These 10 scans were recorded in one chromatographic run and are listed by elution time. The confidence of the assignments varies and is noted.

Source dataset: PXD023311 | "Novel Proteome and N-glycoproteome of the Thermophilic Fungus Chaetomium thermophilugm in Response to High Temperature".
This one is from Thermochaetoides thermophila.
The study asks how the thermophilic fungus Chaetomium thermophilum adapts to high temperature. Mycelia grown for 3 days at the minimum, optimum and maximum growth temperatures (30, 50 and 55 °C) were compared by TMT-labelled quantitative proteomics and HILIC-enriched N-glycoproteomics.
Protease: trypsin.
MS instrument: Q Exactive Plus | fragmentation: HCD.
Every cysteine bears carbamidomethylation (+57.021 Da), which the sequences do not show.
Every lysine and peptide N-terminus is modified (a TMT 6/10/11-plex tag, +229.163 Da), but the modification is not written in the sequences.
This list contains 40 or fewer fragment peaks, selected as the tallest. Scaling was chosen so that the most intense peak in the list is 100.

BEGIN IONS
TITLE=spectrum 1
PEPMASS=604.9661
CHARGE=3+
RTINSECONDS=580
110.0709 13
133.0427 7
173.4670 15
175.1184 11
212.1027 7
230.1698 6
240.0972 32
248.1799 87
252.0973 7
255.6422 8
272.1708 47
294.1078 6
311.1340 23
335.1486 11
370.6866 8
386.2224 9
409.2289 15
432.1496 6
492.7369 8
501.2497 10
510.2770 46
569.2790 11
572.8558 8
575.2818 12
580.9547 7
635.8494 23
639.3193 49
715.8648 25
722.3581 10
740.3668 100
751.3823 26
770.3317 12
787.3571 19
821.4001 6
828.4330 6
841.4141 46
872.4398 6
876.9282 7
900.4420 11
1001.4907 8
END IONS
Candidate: no peptide assigned

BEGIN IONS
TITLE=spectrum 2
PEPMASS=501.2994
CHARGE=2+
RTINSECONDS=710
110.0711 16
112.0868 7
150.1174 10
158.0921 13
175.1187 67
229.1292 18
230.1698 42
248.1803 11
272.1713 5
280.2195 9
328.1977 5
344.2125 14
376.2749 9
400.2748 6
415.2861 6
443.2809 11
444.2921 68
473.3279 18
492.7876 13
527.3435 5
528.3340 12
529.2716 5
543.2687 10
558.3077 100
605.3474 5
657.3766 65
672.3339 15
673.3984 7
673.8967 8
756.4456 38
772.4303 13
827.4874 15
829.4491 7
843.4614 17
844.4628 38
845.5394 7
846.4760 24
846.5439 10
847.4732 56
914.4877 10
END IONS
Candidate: NVDVVAR [strong, 85%]
Explained peaks: b3 at 558.3077, y4 at 444.2921, y1 at 175.1187, b4 at 657.3766, cleaved tag at 230.1698, b5 at 756.4456, y2-NH3 at 229.1292, b6 at 827.4874, b1 at 344.2125, y1-NH3 at 158.0921, parent-NH3^2 at 492.7876, b2 at 443.2809, immonium R-NH3 at 112.0868, a2 at 415.2861, y3-NH3 at 328.1977

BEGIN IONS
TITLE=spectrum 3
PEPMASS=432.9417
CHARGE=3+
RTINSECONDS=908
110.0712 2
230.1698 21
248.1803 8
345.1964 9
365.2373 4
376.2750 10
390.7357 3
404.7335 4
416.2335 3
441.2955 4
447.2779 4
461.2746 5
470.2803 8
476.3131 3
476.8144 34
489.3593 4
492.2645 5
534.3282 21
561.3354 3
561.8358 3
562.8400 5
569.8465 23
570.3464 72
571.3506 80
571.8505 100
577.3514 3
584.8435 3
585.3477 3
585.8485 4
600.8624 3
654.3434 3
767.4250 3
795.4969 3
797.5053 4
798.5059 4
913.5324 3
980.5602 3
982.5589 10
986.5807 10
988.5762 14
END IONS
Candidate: not identified

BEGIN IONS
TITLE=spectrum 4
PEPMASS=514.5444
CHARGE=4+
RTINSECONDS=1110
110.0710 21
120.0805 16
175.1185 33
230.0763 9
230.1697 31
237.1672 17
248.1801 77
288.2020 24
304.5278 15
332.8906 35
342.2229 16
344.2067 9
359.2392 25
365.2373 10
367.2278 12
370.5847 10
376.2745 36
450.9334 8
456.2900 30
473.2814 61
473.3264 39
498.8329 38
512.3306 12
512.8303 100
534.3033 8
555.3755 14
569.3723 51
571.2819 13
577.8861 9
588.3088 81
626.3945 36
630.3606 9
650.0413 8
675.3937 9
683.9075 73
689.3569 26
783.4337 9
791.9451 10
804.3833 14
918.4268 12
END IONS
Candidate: no peptide assigned

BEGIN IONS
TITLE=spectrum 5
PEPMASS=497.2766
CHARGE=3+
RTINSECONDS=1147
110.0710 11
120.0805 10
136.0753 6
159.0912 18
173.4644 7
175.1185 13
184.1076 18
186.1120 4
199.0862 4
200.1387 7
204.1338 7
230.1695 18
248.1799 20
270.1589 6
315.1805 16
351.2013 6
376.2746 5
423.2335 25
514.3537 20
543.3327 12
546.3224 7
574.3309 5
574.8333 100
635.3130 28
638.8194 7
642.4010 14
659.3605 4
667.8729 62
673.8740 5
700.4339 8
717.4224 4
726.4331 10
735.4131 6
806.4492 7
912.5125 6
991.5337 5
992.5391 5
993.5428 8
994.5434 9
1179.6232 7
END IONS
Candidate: none found

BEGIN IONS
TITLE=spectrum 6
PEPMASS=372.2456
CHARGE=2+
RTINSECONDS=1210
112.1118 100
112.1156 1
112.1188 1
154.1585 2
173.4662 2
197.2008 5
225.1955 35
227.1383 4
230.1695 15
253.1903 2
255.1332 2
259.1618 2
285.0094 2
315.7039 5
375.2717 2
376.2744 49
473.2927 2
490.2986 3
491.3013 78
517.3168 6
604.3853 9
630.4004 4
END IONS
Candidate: not identified

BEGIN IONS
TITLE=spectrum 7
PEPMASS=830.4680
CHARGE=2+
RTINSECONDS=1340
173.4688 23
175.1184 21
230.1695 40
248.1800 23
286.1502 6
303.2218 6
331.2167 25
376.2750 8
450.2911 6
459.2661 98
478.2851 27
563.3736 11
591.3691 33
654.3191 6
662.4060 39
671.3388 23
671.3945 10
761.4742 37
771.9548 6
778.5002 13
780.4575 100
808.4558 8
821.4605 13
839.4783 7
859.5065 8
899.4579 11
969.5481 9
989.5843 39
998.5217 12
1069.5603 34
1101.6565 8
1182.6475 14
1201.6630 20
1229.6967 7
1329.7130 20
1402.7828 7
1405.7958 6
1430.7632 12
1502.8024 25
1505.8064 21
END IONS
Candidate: no reliable match

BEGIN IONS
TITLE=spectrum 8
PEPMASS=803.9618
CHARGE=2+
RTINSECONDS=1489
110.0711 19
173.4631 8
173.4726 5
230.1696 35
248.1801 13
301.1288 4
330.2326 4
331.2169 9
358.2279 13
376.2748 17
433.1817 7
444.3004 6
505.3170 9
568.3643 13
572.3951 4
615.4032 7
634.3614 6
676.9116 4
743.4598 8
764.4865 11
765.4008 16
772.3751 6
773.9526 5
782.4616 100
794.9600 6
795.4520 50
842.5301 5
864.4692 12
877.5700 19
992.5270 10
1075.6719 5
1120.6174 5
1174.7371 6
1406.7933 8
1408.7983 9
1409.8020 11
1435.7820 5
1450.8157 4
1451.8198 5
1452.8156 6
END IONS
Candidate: unidentified

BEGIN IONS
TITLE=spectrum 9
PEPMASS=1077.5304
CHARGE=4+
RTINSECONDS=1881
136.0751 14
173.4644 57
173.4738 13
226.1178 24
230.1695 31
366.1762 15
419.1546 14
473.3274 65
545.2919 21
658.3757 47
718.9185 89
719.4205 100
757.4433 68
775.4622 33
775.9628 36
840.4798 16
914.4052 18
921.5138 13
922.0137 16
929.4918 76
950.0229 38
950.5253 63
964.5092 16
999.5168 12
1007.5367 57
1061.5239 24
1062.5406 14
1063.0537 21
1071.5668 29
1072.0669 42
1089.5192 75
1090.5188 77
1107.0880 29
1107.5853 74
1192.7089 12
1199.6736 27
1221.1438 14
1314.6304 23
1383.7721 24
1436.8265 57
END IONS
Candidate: no peptide assigned

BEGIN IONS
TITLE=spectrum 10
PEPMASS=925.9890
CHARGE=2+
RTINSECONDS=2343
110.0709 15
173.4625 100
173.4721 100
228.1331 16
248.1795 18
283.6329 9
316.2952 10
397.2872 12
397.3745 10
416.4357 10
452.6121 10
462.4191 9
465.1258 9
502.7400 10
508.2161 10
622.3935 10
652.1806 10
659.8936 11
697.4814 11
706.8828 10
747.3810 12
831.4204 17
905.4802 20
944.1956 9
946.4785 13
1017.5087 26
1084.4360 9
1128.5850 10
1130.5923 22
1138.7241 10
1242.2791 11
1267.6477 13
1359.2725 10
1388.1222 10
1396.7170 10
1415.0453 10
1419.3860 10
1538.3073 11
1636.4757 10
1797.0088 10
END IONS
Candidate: no confident match